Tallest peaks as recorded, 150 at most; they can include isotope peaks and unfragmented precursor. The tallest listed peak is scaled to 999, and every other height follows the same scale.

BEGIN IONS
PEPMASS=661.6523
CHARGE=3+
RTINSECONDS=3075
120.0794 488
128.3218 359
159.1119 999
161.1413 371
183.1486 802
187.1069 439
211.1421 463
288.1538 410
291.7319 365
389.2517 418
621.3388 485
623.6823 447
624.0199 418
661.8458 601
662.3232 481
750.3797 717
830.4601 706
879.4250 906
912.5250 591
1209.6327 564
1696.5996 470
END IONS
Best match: SVTEPFESNIEETMLTR, probability 90%
Modifications: none | Calculated mass: 1981.9303 Da | Explained intensity: 42% | Cleavages seen: 6 of 16 | From protein: Protein HIRA (hira-1, Q09589) | Position in protein: 213-229 | Precursor neutral mass: 1981.935 Da | Order taken from the database: S1-V2, E4-I10, T13-M14, L15-R17
Fragment annotation: 120.0794 immonium F, 159.1119 a2, 187.1069 b2, 288.1538 b3, 389.2517 y3, 621.3388 y5, 750.3797 y6, 879.4250 y7

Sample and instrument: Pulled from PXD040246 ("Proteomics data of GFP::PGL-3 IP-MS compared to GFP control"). The sample derives from Caenorhabditis elegans. Embryo extracts incubated with GFP-Trap beads, washed, boiled in SDS buffer, SDS-PAGE and in-gel digestion; nanoLC (C18, 73-min gradient) on Orbitrap Exploris 480 with FAIMS Pro (CV -45/-65), DDA, label-free quantification. Recorded for this sample: material: embryos; treatment: heat stress (26 °C); extract: GFP-Trap immunoprecipitation. Proteins were subjected to digestion with trypsin. Recorded with HCD fragmentation (instrument: Orbitrap Exploris 480).